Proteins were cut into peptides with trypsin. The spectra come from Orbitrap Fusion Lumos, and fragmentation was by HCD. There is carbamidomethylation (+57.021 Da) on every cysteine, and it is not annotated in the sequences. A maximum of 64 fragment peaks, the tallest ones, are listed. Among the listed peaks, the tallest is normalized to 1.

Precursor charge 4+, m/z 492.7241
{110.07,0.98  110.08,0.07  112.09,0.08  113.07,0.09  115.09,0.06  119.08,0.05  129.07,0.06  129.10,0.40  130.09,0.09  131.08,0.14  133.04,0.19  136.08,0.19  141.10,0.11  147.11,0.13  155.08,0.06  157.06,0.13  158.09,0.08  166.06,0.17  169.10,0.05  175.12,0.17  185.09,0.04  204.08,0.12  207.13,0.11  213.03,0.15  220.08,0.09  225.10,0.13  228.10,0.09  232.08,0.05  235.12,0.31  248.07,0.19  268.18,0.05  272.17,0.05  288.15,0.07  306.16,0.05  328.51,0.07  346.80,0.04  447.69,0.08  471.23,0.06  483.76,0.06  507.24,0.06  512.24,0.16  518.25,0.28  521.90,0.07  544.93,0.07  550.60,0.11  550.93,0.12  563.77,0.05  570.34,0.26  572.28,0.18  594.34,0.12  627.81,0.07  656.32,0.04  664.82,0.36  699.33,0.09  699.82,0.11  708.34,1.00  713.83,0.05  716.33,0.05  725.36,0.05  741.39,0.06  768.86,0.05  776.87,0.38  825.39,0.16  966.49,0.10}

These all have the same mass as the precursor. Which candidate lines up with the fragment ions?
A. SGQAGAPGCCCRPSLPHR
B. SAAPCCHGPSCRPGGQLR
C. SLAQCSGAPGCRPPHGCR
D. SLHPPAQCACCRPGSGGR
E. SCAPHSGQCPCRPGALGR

Final answer: E, SCAPHSGQCPCRPGALGR.

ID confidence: confident
Peaks accounted for: 175.12 (y1), 570.34 (y6), 328.51 (y9+++), 572.28 (y10++), 664.82 (y12++), 708.34 (y13++), 776.87 (y14++), 518.25 (y14+++), 825.39 (y15++), 550.60 (y15+++), 248.07 (b2), 158.09 (y1-NH3), 966.49 (y9-NH3), 699.33 (y13-H2O++), 699.82 (y13-NH3++), 220.08 (a2), 129.07 (internal-GA), 141.10 (internal-AP-CO), 155.08 (internal-PG), 169.10 (internal-AP), 204.08 (internal-CA-CO), 207.13 (internal-PH-CO), 225.10 (internal-HS), 232.08 (internal-CA), 235.12 (internal-PH), 306.16 (internal-APH), 110.07 (imm. H), 112.09 (imm. R-NH3), 133.04 (imm. C(cam)), 550.93 (y15+++ M+1)